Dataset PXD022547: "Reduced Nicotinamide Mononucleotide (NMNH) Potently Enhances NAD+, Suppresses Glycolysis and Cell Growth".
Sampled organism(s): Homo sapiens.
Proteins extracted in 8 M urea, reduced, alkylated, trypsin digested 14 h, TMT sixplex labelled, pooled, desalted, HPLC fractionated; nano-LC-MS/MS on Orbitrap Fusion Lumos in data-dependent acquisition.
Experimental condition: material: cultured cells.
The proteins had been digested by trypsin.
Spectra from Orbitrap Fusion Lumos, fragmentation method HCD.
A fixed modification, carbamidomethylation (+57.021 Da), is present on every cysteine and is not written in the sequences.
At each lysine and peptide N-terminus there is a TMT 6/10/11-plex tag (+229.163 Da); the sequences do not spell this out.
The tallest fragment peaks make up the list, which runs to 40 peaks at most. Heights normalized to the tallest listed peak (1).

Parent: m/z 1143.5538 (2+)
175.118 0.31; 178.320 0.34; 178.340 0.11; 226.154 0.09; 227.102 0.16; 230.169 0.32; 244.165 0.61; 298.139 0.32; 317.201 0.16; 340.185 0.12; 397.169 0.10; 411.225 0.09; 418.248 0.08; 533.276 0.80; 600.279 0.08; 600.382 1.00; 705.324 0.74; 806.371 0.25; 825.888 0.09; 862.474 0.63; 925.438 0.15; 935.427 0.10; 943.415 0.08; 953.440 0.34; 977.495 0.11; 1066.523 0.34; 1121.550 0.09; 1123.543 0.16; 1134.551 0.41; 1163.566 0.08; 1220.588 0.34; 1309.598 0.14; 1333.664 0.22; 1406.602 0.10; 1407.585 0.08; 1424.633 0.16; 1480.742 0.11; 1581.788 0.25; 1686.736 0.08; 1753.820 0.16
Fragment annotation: 175.118 [y1 +R], 600.382 [y5], 862.474 [y7 +FD], 977.495 [y8 +D], 1163.566 [y10 +GE], 1220.588 [y11 +G], 1333.664 [y12 +L], 1480.742 [y13 +F], 1581.788 [y14 +T], 1753.820 [y16 +GD], 317.201 [b1 +S], 418.248 [b2 +T], 533.276 [b3 +N(deam)], 705.324 [b5 +GD], 806.371 [b6 +T], 953.440 [b7 +F], 1066.523 [b8 +L], 1123.543 [b9 +G], 1309.598 [b11 +GE], 1424.633 [b12 +D], 1686.736 [b14 +FD], 935.427 [b7-H2O], 925.438 [a7], 1134.551 [prec-H2O++], 230.169 [intact tag]
Candidates, best first:
#1 STN(deam)GDTFLGGEDFDQALLR: almost certain
Calculated monoisotopic mass: 2285.1015 Da
Error: -3.7 ppm
Intensity explained: 75%
Cleavages seen: 12 of 18
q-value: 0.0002
Taxon: Homo sapiens
Measured neutral mass: 2285.093 Da
Order not fixed by the main ion series: G4-D5, G10-E11, F13-D14, Q15-L18